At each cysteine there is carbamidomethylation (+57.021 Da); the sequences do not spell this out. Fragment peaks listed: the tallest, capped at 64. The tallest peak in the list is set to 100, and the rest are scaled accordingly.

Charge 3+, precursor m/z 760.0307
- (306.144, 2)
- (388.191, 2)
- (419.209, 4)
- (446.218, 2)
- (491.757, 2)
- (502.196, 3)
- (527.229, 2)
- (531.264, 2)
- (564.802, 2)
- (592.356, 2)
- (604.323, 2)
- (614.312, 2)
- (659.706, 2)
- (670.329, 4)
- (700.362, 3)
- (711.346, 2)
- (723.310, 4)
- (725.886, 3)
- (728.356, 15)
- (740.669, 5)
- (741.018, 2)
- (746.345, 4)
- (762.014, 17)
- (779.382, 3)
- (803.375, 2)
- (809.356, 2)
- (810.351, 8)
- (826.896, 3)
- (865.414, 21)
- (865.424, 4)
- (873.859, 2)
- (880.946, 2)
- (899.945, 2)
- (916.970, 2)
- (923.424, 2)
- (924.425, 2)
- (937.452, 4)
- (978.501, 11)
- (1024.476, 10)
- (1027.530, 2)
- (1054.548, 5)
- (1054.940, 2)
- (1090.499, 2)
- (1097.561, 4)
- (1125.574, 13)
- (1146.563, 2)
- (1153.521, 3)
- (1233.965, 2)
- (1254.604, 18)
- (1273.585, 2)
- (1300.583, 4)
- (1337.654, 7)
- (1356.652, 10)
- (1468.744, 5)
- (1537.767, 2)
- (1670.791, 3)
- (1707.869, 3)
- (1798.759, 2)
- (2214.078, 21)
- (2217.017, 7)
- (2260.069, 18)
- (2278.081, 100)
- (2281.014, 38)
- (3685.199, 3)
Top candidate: LREEAEHLFETLSDQM(ox)WK
Match probability: 98%
Not ruled out: none
Modifications: oxidation on M16
Formula: C100H152N26O33S
Calculated monoisotopic mass: 2277.0736 Da
Error: -1.5 ppm
Bonds covered: 10 of 17
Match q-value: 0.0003
Fragment assignments:
723.31 y5
810.35 y6
923.42 y7
1024.48 y8
1153.52 y9
1300.58 y10
728.36 b6
865.41 b7
978.50 b8
1125.57 b9
1254.60 b10
1468.74 b12
1670.79 b14
899.95 b15^2+
746.35 y6-CH4SO
1337.65 b11-H2O
1537.77 b13-H2O
826.90 b14-H2O^2+
700.36 a6
2278.08 precursor
924.43 y7 iso1

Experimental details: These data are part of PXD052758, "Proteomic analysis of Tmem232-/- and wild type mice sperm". Sample source (organism): Mus musculus. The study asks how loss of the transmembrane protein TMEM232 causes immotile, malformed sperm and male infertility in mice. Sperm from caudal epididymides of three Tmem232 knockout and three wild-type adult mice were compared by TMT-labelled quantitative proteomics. Sample conditions: material: sperm from caudal epididymis; time: 8 weeks old; multiplexed genotypes: Tmem232 knockout and wild type. Protease for the digest: trypsin. The peptides were measured on timsTOF Pro. Where isotope peaks gave a fragment's charge, it was converted to its singly charged m/z.